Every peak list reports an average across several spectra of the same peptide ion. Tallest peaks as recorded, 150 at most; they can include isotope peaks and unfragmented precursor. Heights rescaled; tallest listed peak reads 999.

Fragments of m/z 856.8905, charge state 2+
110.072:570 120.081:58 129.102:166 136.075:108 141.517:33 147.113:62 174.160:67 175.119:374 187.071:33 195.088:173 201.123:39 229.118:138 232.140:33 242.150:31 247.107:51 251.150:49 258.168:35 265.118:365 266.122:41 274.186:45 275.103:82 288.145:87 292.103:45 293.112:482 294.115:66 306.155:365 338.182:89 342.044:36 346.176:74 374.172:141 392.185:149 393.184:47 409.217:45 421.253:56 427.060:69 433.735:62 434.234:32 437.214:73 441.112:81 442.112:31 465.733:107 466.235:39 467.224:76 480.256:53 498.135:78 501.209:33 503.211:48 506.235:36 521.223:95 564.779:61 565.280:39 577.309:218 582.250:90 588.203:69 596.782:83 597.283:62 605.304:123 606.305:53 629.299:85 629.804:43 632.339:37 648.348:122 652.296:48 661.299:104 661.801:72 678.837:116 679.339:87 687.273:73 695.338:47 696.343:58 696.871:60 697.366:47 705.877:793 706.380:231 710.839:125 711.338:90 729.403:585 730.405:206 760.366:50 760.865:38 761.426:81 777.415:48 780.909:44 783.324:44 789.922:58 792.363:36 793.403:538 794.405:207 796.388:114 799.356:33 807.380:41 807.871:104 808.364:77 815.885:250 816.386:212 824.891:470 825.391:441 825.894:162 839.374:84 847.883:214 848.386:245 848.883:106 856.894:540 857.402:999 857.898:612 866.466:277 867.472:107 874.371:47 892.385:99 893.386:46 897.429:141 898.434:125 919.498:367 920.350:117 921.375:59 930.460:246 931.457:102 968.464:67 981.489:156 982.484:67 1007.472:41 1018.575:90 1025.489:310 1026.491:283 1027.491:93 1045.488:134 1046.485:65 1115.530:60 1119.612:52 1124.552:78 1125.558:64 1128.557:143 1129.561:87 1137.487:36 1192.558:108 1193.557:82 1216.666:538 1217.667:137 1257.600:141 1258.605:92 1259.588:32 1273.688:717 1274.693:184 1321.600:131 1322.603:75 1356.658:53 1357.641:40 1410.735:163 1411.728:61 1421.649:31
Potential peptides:
1) EYVEFDHPQM(ox)FVR: 99%
Mods: oxidation on M10 | Species: Escherichia coli | Residues whose order the peaks leave open: Q9-M10
Identified fragments: 857.40 is precursor++ iso1, 857.90 is precursor++ iso2, 729.40 is y6-CH4SO, 110.07 is immonium H, 856.89 is precursor++, 793.40 is y6, 293.11 is b2, 824.89 is precursor-CH4SO++, 825.39 is precursor-CH4SO++ iso1, 175.12 is y1, 265.12 is a2, 866.47 is y7-CH4SO, 930.46 is y7, 848.39 is precursor-NH3++, 847.88 is precursor-H2O++, 794.41 is y6 iso1, 730.41 is y6-CH4SO iso1, 825.89 is precursor-CH4SO++ iso2, 981.49 is y8-CH4SO, 392.19 is b3, 1128.56 is y9-CH4SO, 374.17 is b3-H2O, 1257.60 is y10-CH4SO, 1045.49 is y8, 1321.60 is y10, 710.84 is y11++, 678.84 is y11-CH4SO++, 136.08 is immonium Y, 1192.56 is y9, 867.47 is y7-CH4SO iso1, 465.73 is y7++, 848.88 is precursor-NH3++ iso1, 661.30 is y10++, 931.46 is y7 iso1, 521.22 is b4, 1258.61 is y10-CH4SO iso1, 711.34 is y11++ iso1, 679.34 is y11-CH4SO++ iso1, 1129.56 is y9-CH4SO iso1, 629.30 is y10-CH4SO++, 596.78 is y9++, 275.10 is b2-H2O, 1193.56 is y9 iso1, 1322.60 is y10 iso1, 661.80 is y10++ iso1, 982.48 is y8-CH4SO iso1, 294.12 is b2 iso1, 1046.49 is y8 iso1, 433.74 is y7-CH4SO++, 597.28 is y9++ iso1, 564.78 is y9-CH4SO++, 120.08 is immonium F, 696.34 is y5, 421.25 is y3, 1356.66 is y11-CH4SO, 760.37 is y12-CH4SO++, 652.30 is y10-H2O++, 503.21 is b4-H2O, 393.18 is b3 iso1, 274.19 is y2, 783.32 is b6, 629.80 is y10-CH4SO++ iso1, 266.12 is a2 iso1, 1357.64 is y11-CH4SO iso1, 466.24 is y7++ iso1, 565.28 is y9-CH4SO++ iso1, 760.87 is y12-CH4SO++ iso1, 792.36 is y12++, 434.23 is y7-CH4SO++ iso1, 1259.59 is y10-CH4SO iso2

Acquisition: Species of origin: Escherichia coli. Fragmentation was done with HCD.